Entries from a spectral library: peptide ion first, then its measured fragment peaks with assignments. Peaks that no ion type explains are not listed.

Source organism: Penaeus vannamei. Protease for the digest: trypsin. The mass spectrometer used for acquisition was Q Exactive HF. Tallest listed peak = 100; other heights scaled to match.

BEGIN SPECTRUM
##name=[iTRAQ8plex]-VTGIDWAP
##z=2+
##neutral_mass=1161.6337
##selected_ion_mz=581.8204
159.091 : 97 immonium W
187.107 : 45 y2
404.278 : 71 b1
487.310 : 24 b2-H2O
505.323 : 57 b2
562.347 : 32 b3
675.434 : 24 b4
790.458 : 100 b5
976.537 : 12 b6
END SPECTRUM
Confidence: firm

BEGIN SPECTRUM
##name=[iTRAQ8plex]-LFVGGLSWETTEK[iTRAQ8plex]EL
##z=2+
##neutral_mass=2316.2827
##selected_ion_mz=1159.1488
159.091 : 7 immonium W
390.298 : 16 a1
418.294 : 100 b1
537.367 : 19 a2
562.348 : 3 internal EK[iTRAQ8plex]
565.362 : 64 b2
636.434 : 12 a3
664.431 : 33 b3
693.444 : 17 y3
721.454 : 9 b4
778.477 : 14 b5
804.474 : 3 y4-H2O
822.487 : 7 y4
863.565 : 6 a6
891.559 : 15 b6
923.536 : 7 y5
960.594 : 4 b7-H2O
978.595 : 10 b7
1024.579 : 9 y6
1093.605 : 5 b14^2
1146.667 : 4 b8-H2O
1153.623 : 6 y7
1164.669 : 4 b8
1293.716 : 8 b9
1339.713 : 4 y8
1394.752 : 4 b10
1426.738 : 7 y9
1596.836 : 4 y11
1653.860 : 10 y12
1752.921 : 7 y13
1900.016 : 6 y14
END SPECTRUM
Confidence: firm

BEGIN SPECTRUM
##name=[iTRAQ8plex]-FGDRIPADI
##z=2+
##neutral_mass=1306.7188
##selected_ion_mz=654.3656
132.101 : 9 y1
247.128 : 13 y2
284.123 : 25 internal PAD
390.718 : 46 b4^2
415.218 : 38 y4
424.283 : 10 a1
447.259 : 10 b5^2
531.305 : 14 b7^2
588.817 : 100 b8^2
624.327 : 23 b3
684.402 : 33 y6
763.399 : 27 b4-NH3
780.429 : 12 b4
856.452 : 37 y8
876.477 : 20 b5-NH3
END SPECTRUM
Confidence: firm